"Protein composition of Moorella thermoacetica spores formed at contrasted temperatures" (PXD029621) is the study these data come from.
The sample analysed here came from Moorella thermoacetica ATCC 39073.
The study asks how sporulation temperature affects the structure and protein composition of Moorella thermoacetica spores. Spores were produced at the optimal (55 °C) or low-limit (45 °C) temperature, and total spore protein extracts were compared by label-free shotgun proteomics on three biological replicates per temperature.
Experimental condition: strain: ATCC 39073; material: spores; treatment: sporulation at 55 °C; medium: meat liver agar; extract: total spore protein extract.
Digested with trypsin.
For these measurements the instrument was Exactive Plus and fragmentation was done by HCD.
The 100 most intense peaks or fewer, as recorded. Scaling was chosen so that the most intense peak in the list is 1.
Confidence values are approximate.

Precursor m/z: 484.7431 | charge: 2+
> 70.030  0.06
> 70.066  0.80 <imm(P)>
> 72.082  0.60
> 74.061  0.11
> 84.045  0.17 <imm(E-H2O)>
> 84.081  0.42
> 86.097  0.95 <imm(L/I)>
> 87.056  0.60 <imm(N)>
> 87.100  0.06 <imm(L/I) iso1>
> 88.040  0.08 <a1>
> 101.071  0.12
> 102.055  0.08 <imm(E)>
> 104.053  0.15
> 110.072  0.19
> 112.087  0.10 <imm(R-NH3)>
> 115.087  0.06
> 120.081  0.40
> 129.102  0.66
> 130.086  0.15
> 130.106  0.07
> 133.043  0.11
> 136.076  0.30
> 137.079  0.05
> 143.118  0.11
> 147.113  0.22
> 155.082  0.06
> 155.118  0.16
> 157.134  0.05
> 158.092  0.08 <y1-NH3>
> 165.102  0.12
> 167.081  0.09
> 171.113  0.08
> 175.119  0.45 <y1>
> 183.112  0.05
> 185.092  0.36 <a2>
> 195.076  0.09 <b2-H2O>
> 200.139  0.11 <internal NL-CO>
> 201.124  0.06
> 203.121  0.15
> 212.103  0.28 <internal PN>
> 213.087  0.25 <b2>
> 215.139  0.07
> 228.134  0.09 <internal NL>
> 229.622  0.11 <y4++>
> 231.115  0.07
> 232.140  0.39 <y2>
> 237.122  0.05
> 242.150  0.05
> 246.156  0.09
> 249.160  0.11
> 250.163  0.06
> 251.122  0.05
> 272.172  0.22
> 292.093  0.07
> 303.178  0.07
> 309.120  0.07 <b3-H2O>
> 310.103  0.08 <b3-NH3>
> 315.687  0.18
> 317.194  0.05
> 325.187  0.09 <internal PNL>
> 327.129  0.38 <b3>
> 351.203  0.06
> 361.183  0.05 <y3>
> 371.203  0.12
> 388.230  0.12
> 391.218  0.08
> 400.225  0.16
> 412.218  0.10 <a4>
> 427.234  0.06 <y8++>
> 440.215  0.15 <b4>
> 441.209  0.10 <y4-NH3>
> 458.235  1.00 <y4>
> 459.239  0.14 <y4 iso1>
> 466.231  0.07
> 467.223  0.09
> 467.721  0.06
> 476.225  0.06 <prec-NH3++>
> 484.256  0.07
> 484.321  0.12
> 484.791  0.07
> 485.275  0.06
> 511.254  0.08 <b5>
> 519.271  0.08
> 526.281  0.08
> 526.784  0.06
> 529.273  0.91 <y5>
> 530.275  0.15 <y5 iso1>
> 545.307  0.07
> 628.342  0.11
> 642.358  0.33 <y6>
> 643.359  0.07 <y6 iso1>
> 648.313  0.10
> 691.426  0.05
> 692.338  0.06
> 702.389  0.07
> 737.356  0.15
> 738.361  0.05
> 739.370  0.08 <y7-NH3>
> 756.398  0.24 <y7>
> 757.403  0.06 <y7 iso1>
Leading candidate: DPNLAPEGR, 99%
Modified residues: none; Monoisotopic mass: 967.4723 Da; Precursor error: -0.7 ppm; Explained intensity: 54%; Bonds covered: 8 of 8; Residues whose order the peaks leave open: none